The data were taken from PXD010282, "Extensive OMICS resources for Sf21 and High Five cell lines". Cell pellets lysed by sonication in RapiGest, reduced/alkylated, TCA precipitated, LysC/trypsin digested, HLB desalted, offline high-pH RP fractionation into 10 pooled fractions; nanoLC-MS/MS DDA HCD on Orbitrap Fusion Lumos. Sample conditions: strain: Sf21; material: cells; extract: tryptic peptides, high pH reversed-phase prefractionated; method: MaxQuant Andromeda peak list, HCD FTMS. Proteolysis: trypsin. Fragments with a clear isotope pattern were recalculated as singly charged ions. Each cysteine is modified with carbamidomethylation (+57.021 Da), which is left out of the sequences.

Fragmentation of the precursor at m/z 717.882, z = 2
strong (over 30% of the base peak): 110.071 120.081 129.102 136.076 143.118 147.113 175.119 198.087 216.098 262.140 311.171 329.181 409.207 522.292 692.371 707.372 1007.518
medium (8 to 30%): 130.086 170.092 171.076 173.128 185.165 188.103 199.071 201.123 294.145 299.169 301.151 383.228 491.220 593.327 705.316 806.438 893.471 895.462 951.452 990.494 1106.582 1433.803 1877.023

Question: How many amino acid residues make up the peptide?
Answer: A total of 13 residues.

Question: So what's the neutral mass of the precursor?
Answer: By the relation M = (m/z − 1.00728) × 2, M is 1433.749 Da.

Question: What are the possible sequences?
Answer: QSLVNSVNALFDK
Reliability: 99%

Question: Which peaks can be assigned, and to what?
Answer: 120.081 is Imm-F, 129.102 is y1-H2O, 130.086 is y1-NH3, 147.113 is y1, 173.128 is int. SL-CO, 188.103 is a2, 198.087 is b2-H2O, 199.071 is b2-NH3, 201.123 is int. SL, 216.098 is b2, 262.140 is y2, 299.169 is int. NAL, 301.151 is int. VNS, 311.171 is b3-H2O, 329.181 is b3, 409.207 is y3, 522.292 is y4, 593.327 is y5, 707.372 is y6, 806.438 is y7, 893.471 is y8, 895.462 is b9-H2O, 990.494 is y9-NH3, 1007.518 is y9, 1106.582 is y10

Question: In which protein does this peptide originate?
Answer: Tetraspanin (SFRICE_015460, A0A2H1WW71, Spodoptera frugiperda), residues 100 to 112; the same sequence is also encoded elsewhere (other genes: 1).

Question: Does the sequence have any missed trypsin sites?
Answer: No site was missed.

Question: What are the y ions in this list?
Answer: y1, y2, y3, y4, y5, y6, y7, y8, y9 and y10.